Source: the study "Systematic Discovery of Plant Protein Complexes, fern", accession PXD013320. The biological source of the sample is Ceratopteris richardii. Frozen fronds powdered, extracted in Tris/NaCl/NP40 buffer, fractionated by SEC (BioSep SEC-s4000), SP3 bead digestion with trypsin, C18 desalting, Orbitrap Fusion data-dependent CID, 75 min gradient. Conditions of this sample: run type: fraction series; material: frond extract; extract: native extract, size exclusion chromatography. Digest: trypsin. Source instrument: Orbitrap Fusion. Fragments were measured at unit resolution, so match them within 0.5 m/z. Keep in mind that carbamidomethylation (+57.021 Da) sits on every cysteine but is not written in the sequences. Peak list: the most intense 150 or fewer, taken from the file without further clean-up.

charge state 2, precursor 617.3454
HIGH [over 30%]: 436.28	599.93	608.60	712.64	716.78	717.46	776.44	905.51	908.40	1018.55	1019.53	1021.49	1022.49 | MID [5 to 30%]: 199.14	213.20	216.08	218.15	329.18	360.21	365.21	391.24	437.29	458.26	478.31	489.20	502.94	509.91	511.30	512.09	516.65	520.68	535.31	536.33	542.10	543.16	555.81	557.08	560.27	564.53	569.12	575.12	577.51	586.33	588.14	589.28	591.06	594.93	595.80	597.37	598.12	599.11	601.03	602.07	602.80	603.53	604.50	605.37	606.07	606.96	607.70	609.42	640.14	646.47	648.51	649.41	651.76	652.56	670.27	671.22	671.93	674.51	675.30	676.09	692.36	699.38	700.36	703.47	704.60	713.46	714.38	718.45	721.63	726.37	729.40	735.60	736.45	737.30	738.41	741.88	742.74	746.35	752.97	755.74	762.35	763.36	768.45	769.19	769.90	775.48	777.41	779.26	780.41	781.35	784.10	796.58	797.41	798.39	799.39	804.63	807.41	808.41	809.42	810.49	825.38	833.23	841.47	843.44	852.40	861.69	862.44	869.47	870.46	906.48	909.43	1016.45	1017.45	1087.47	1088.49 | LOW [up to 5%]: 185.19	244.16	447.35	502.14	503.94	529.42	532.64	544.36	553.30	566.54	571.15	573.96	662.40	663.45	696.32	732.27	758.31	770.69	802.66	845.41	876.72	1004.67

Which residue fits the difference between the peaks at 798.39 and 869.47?
The gap comes to 71.08. The residue that fits is alanine (A), residue mass 71.04.

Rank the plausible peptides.
SQLEQLVAFAK
Estimated confidence: very high

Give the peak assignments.
b2-17 = 199.14, b2 = 216.08, y2 = 218.15, b3 = 329.18, y3 = 365.21, y4 = 436.28, y4 M+1 = 437.29, b4 = 458.26, y9^2 = 509.91, y5 = 535.31, y5 M+1 = 536.33, b5 = 586.33, precursor-18^2 = 608.60, y6 = 648.51, b6 = 699.38, y7 = 776.44, y7 M+1 = 777.41, b7-18 = 780.41, b7 = 798.39, b7 M+1 = 799.39, b8-17 = 852.40, b8 = 869.47, b8 M+1 = 870.46, y8 = 905.51, y8 M+1 = 906.48, b9 = 1016.45, b9 M+1 = 1017.45, y9 = 1018.55, y9 M+1 = 1019.53, b10 = 1087.47, b10 M+1 = 1088.49

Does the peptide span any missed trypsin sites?
Count: 0.

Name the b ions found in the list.
b2, b3, b4, b5, b6, b7, b8, b9 and b10.

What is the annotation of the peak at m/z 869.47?
Identity of m/z 869.47: b8 - the first 8 residues (SQLEQLVA), charge 1+.

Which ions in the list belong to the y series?
y2, y3, y4, y5, y6, y7, y8 and y9.